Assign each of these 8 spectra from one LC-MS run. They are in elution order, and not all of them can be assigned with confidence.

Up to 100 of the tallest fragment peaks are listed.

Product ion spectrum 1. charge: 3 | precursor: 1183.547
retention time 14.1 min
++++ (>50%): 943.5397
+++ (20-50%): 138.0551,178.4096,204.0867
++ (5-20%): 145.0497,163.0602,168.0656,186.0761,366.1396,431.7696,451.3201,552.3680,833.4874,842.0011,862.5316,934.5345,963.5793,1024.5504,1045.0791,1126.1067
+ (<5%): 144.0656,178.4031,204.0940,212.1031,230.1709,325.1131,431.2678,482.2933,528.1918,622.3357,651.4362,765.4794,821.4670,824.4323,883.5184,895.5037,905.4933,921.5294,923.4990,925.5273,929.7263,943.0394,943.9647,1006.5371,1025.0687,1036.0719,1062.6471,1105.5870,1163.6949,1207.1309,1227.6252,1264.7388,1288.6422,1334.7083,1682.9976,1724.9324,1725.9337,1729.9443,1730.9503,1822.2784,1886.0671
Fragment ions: none
Best candidate: unknown

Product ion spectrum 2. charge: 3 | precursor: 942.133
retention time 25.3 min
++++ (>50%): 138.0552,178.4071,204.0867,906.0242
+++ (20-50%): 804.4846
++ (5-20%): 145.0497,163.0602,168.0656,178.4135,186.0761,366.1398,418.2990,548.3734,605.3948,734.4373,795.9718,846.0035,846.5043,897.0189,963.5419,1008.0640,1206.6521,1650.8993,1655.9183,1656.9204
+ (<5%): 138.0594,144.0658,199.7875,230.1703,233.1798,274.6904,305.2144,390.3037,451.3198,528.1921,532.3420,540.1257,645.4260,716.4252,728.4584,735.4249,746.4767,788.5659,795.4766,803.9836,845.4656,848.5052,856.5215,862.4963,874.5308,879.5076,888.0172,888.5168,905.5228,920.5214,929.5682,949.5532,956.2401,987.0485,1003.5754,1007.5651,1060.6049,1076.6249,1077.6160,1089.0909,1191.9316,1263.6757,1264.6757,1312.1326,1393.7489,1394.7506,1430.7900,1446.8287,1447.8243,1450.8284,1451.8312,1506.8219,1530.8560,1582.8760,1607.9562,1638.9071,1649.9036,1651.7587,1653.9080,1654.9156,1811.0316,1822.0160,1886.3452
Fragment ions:
y1 +K(tmtpro): 451.3198
y2 +P: 548.3734
y2(2+): 274.6904
y3 +G: 605.3948
y4 +E: 734.4373
y5 +Q: 862.4963
y6 +T: 963.5419
y7 +I: 1076.6249
b1 +(tmtpro)-L: 418.2990
b2 +N: 532.3420
b3 +I: 645.4260
b4 +T: 746.4767
b5 +Q: 874.5308
b6 +E: 1003.5754
b7 +G: 1060.6049
y4-H2O: 716.4252
y5-NH3: 845.4656
b4-H2O: 728.4584
b5-H2O: 856.5215
a1: 390.3037
ox HexNAc fragment: 138.0552
ox HexNAc fragment: 144.0658
ox HexNAc-2H2O: 168.0656
ox HexNAc-H2O: 186.0761
ox HexNAc: 204.0867
ox HexHexNAc: 366.1398
ox Hex2HexNAc: 528.1921
Y0(2+): 804.4846
Y1(2+): 906.0242
Y2(2+): 1007.5651
Y0: 1607.9562
Y1: 1811.0316
cleaved tag: 305.2144
Y2(2+) iso1: 1008.0640
Best candidate: (tmtpro)-LN(HexNAc2Hex5)ITQEGPK(tmtpro)
Match confidence: fairly high
Intensity explained: 63%

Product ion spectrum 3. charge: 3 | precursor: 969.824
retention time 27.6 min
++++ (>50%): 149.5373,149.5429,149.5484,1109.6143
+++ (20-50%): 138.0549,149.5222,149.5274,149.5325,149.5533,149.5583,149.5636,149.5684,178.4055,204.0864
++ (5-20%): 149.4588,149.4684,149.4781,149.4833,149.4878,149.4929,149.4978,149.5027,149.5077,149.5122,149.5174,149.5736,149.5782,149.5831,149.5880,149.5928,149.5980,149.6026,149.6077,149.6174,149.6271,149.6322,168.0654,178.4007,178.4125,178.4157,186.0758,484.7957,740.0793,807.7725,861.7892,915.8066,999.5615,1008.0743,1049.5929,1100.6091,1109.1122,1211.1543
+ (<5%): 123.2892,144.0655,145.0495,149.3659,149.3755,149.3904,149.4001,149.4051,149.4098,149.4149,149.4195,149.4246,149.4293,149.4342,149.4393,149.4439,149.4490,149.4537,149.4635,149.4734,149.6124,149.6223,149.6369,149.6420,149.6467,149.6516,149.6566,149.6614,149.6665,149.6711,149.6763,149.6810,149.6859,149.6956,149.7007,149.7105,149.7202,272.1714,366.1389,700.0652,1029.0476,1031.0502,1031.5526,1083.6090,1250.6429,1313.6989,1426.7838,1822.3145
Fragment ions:
y2 +PR: 272.1714
y5(2+) +TYK(tmtpro): 484.7957
y6 +D: 1083.6090
y8 +TE: 1313.6989
y9 +L: 1426.7838
ox HexNAc fragment: 138.0549
ox HexNAc fragment: 144.0655
ox HexNAc-2H2O: 168.0654
ox HexNAc-H2O: 186.0758
ox HexNAc: 204.0864
ox HexHexNAc: 366.1389
Y1(3+): 740.0793
Y2(3+): 807.7725
Y3(3+): 861.7892
Y4(3+): 915.8066
Y0(2+): 1008.0743
Y1(2+): 1109.6143
Y2(2+): 1211.1543
Best candidate: (tmtpro)-GLN(HexNAc2Hex3)LTEDTYK(tmtpro)PR
Match confidence: fairly high
Intensity explained: 25%

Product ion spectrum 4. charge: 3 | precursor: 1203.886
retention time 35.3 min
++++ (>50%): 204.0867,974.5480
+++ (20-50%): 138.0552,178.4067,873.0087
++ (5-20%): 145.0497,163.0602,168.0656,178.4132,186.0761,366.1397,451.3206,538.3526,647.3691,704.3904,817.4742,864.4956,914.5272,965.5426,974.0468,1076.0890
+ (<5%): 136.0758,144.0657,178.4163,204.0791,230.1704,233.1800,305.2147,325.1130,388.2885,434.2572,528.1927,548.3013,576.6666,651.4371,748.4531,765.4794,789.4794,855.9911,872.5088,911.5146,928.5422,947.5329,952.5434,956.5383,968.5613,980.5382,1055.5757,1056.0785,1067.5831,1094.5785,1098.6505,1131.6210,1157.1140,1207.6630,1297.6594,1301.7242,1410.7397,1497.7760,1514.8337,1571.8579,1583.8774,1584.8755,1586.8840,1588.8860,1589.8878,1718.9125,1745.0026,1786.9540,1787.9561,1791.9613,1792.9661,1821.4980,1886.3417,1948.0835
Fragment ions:
y1 +K(tmtpro): 451.3206
y2 +S: 538.3526
y3 +L: 651.4371
y4 +N: 765.4794
y5 +Y: 928.5422
y7 +GI: 1098.6505
b1 +(tmtpro)-E: 434.2572
b2 +N: 548.3013
b3 +V: 647.3691
b4 +G: 704.3904
b5 +I: 817.4742
b6 +Y: 980.5382
b7 +N: 1094.5785
b8 +L: 1207.6630
y4-NH3: 748.4531
y5-NH3: 911.5146
a5: 789.4794
a6: 952.5434
ox HexNAc fragment: 138.0552
ox HexNAc fragment: 144.0657
ox HexNAc-2H2O: 168.0656
ox HexNAc-H2O: 186.0761
ox HexNAc: 204.0867
ox HexHexNAc: 366.1397
ox Hex2HexNAc: 528.1927
Y0(2+): 873.0087
Y1(2+): 974.5480
Y2(2+): 1076.0890
Y3(2+): 1157.1140
Y0: 1745.0026
Y1: 1948.0835
immonium Y: 136.0758
cleaved tag: 305.2147
Best candidate: (tmtpro)-ENVGIYN(HexNAc2Hex9)LSK(tmtpro)
Match confidence: fairly high
Intensity explained: 64%

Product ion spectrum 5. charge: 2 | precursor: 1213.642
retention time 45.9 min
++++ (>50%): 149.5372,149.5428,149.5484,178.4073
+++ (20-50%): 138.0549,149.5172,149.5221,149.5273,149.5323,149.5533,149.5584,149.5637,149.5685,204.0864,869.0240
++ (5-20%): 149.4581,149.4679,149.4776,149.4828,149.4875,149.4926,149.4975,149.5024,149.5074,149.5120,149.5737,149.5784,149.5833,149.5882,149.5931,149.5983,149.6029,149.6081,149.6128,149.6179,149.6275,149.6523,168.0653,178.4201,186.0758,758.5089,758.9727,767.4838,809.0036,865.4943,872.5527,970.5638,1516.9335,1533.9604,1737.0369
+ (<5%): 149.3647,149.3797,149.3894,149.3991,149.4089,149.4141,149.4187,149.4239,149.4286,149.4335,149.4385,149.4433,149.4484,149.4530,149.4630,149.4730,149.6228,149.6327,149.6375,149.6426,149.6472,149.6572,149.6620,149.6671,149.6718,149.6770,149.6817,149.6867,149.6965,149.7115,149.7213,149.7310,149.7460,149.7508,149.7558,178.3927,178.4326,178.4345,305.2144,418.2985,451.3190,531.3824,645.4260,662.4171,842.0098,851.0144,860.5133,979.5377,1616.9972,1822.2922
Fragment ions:
y1 +K(tmtpro): 451.3190
y3 +PN: 662.4171
b1 +(tmtpro)-L: 418.2985
b2 +L: 531.3824
b3 +N: 645.4260
b4 +I: 758.5089
b5 +N: 872.5527
ox HexNAc fragment: 138.0549
ox HexNAc-2H2O: 168.0653
ox HexNAc-H2O: 186.0758
ox HexNAc: 204.0864
Y0(2+): 767.4838
Y1(2+): 869.0240
Y2(2+): 970.5638
Y0: 1533.9604
Y1: 1737.0369
cleaved tag: 305.2144
Best candidate: (tmtpro)-LLNINPN(HexNAc2Hex3)K(tmtpro)
Match confidence: fairly high
Intensity explained: 15%

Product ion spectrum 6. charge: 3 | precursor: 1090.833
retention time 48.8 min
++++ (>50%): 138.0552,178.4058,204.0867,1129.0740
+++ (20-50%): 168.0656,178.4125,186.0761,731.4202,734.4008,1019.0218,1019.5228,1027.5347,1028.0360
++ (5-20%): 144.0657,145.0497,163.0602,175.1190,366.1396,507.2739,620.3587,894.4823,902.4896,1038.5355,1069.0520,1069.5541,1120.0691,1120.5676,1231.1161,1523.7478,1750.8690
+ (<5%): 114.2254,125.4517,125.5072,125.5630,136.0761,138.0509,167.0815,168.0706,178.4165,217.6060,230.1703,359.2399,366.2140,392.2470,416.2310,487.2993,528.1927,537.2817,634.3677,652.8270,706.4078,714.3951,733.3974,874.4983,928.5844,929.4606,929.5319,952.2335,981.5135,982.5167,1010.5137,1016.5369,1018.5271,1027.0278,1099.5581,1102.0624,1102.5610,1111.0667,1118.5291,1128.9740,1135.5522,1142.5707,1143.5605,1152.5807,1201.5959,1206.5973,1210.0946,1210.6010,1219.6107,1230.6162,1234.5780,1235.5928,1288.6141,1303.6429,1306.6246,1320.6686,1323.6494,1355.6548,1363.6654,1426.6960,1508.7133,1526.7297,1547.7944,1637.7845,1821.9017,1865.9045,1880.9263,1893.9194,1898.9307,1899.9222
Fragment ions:
y1 +R: 175.1190
y3 +AL: 359.2399
y4 +Q: 487.2993
y5 +F: 634.3677
y6 +P: 731.4202
y6(2+): 366.2140
y7 +Y: 894.4823
y8 +S: 981.5135
y9 +G: 1038.5355
y10 +N: 1152.5807
y12 +PA: 1320.6686
y14 +LN: 1547.7944
b1 +(tmtpro)-S: 392.2470
b2 +D: 507.2739
b3 +L: 620.3587
b4 +N: 734.4008
b6 +PA: 902.4896
b7 +N: 1016.5369
b10 +GSY: 1323.6494
y6-NH3: 714.3951
y10-NH3: 1135.5522
y11-NH3: 1206.5973
y12-NH3: 1303.6429
b9-H2O: 1142.5707
b9-NH3: 1143.5605
b10-NH3: 1306.6246
a4: 706.4078
a6: 874.4983
ox HexNAc fragment: 138.0552
ox HexNAc fragment: 144.0657
ox HexNAc-2H2O: 168.0656
ox HexNAc-H2O: 186.0761
ox HexNAc: 204.0867
ox HexHexNAc: 366.1396
ox Hex2HexNAc: 528.1927
Y0(2+): 1027.5347
Y1(2+): 1129.0740
Y2(2+): 1230.6162
immonium Y: 136.0761
Y0(2+) iso1: 1028.0360
Y2(2+) iso1: 1231.1161
Best candidate: (tmtpro)-SDLNPAN(HexNAc2Hex5)GSYPFQALR
Match confidence: fairly high
Intensity explained: 64%

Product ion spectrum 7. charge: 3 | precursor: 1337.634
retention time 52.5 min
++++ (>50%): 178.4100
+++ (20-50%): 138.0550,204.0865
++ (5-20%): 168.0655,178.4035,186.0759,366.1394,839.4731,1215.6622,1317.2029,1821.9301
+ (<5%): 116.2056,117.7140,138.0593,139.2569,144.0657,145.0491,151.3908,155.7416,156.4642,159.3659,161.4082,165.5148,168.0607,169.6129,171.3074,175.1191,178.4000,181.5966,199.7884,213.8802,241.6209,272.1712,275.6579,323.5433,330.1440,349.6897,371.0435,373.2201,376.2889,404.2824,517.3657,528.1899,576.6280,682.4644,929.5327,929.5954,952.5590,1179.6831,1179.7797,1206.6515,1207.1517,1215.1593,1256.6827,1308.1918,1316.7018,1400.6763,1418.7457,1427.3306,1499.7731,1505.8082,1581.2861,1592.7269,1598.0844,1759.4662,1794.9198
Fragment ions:
y1 +R: 175.1191
y2 +P: 272.1712
y3 +T: 373.2201
y7: 839.4731
y8 +L: 952.5590
y10 +NL: 1179.6831
b1 +(tmtpro)-V: 404.2824
b2 +I: 517.3657
a1: 376.2889
ox HexNAc fragment: 138.0550
ox HexNAc fragment: 144.0657
ox HexNAc-2H2O: 168.0655
ox HexNAc-H2O: 186.0759
ox HexNAc: 204.0865
ox HexHexNAc: 366.1394
ox Hex2HexNAc: 528.1899
Y0(2+): 1215.1593
Y1(2+): 1316.7018
Y0(2+) iso1: 1215.6622
Best candidate: (tmtpro)-VIN(HexNAc3Hex6)QTTC(cam)ENLLPQQITPR
Match confidence: fairly high
Intensity explained: 43%

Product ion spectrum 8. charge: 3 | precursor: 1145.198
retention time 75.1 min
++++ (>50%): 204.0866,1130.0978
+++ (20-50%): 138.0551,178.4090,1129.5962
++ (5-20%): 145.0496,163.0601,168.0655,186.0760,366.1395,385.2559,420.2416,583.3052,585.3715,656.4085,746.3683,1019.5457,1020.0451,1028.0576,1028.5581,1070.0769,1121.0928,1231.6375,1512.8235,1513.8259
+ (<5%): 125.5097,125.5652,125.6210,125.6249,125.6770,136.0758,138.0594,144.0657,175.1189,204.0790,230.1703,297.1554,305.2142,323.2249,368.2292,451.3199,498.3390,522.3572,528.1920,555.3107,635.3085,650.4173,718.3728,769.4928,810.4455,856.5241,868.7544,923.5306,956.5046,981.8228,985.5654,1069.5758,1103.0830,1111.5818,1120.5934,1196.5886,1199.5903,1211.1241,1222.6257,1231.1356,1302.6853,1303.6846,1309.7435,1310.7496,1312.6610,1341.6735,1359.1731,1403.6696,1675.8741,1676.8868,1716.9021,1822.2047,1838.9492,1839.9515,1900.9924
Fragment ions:
y1 +R: 175.1189
y3 +PL: 385.2559
y4 +L: 498.3390
y5 +S: 585.3715
y6 +A: 656.4085
y7 +L: 769.4928
y8 +S: 856.5241
y9 +E: 985.5654
y12 +PIN: 1309.7435
b1 +(tmtpro)-D: 420.2416
b2 +Y: 583.3052
b3 +Y: 746.3683
b5 +PI: 956.5046
b7 +NE: 1199.5903
y3-NH3: 368.2292
a2: 555.3107
a3: 718.3728
ox HexNAc fragment: 138.0551
ox HexNAc fragment: 144.0657
ox HexNAc-2H2O: 168.0655
ox HexNAc-H2O: 186.0760
ox HexNAc: 204.0866
ox HexHexNAc: 366.1395
ox Hex2HexNAc: 528.1920
Y0(2+): 1028.0576
Y1(2+): 1129.5962
Y2(2+): 1231.1356
immonium Y: 136.0758
cleaved tag: 305.2142
Y0(2+) iso1: 1028.5581
Y1(2+) iso1: 1130.0978
Y2(2+) iso1: 1231.6375
y12 iso1: 1310.7496
Best candidate: (tmtpro)-DYYPIN(HexNAc2Hex6)ESLASLPLR
Match confidence: fairly high
Intensity explained: 70%

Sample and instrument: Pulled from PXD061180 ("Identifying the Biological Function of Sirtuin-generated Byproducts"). The specimen is from Homo sapiens. Conditions of this sample: strain: HCT116; material: cell lysate; extract: soluble fraction after 48-58 °C heat gradient; multiplexed treatments: water control, O-acetyl-ADP-ribose, ADP-ribose, nicotinamide, NAD, AMP (1 mM each). Proteins were subjected to digestion with trypsin. Peptides were fragmented with HCD and the spectra were recorded on Orbitrap Fusion Lumos.